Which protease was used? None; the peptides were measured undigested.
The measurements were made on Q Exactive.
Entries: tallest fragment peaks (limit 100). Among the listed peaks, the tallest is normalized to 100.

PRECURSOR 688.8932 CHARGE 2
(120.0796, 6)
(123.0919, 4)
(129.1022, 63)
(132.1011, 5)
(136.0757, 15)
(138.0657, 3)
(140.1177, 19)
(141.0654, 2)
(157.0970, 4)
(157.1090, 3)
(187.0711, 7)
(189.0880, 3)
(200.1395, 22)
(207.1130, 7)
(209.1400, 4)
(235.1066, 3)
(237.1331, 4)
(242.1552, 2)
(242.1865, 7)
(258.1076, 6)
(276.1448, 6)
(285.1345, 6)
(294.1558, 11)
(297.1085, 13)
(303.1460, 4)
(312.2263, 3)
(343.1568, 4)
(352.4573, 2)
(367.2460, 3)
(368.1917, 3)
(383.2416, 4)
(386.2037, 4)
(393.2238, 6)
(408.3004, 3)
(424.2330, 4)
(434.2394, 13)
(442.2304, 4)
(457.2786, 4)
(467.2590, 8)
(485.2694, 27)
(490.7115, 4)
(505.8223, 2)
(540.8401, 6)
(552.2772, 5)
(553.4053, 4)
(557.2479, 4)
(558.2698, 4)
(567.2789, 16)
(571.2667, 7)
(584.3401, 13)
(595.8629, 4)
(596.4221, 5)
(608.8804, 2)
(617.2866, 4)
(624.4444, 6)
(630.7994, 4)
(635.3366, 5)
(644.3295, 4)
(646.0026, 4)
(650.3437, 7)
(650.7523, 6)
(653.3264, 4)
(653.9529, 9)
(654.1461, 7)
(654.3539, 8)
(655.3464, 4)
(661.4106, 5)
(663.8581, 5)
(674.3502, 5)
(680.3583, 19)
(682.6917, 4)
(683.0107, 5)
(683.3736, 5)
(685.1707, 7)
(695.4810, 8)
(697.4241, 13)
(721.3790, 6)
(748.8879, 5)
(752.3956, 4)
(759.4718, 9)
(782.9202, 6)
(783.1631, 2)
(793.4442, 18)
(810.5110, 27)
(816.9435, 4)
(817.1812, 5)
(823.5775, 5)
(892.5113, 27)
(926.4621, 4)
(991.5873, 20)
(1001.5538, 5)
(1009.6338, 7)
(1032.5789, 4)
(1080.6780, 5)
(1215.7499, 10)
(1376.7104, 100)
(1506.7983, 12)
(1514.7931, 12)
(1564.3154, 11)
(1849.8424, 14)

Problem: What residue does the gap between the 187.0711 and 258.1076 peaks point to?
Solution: gap=71.0365; residue=alanine (A); residue mass=71.0371

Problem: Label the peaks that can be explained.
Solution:
imm. Y	136.0757
b2	187.0711
b3	258.1076
y2	297.1085
internal VVL	312.2263
b4-H2O	368.1917
b4	386.2037
internal KAAY	434.2394
a5	457.2786
b5-H2O	467.2590
b5	485.2694
b11^2	540.8401
y5	567.2789
b6	584.3401
y11^2	595.8629
y6	680.3583
b7	697.4241
y7	793.4442
b8	810.5110
y8	892.5113
y9	991.5873
b10	1009.6338
b11	1080.6780

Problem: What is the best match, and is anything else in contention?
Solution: GEAKVVLLKAAYD - near certain, 99%

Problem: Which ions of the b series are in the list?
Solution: b2, b3, b4, b5, b6, b7, b8, b10 and b11.

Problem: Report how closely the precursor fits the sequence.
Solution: Theoretical m/z 688.8928; mass error +0.5 ppm.